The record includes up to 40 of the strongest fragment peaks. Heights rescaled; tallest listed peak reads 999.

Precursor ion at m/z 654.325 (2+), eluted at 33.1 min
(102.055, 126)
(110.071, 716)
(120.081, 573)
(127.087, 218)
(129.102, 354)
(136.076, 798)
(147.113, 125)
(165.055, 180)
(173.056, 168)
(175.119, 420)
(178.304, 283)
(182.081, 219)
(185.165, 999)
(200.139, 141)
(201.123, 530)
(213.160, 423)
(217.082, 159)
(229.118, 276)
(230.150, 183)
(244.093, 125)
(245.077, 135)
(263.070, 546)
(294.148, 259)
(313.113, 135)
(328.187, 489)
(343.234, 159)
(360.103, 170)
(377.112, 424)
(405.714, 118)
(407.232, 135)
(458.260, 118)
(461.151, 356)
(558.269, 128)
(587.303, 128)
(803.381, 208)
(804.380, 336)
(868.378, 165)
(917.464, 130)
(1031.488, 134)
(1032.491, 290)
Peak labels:
| m/z | ion |
|---|---|
| 147.113 | y1 +K |
| 294.148 | y2 +M[+15.9949] |
| 407.232 | y3 +L |
| 213.160 | b2 +VL |
| 328.187 | b3 +D |
| 129.102 | y1-H2O |
| 230.150 | y2-CH4SO |
| 343.234 | y3-CH4SO |
| 458.260 | y4-CH4SO |
| 587.303 | y5-CH4SO |
| 803.381 | y7-CH4SO |
| 1031.488 | y9-CH4SO |
| 185.165 | a2 |
| 360.103 | int. DED |
| 461.151 | int. TDED |
| 102.055 | imm(E) |
Candidate peptides:
1. VLDITDEDLM[+15.9949]K, 99%
Chemical formula: C55H94N12O22S | Calculated mass: 1306.6326 Da | Intensity explained: 38% | Protein: 60S acidic ribosomal protein P0 (O3P69_020150, A0AAW0TK62) | Organism: Scylla paramamosain | Neutral mass: 1306.635 Da | Order not shown by the fragments: V1-L2, I4-D8

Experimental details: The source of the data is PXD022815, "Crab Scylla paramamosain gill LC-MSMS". Sample from Scylla paramamosain. Proteins were subjected to digestion with trypsin. Fragment spectra were generated by HCD and measured on Orbitrap Fusion Lumos.